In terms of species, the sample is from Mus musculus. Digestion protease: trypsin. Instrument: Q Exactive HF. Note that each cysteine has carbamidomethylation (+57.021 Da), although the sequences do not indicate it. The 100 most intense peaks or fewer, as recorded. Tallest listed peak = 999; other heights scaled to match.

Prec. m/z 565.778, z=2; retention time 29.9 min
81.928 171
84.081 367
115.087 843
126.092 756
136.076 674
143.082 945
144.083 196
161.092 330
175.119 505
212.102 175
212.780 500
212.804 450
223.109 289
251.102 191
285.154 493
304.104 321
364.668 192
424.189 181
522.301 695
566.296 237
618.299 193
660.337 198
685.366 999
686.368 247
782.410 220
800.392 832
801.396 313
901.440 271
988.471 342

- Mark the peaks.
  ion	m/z
a2	115.09
Imm-Y	136.08
b2	143.08
b2 iso1	144.08
y1	175.12
b3-H2O	212.10
y3	522.30
y4	685.37
y4 iso1	686.37
y5	800.39
y5 iso1	801.40
y6	901.44
y7	988.47

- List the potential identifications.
    AASTDYYK[Propionyl]R [very likely, 90%]

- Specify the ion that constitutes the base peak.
  The ion y4 accounts for m/z 685.366: the last 4 residues (YYKR), charge 1+.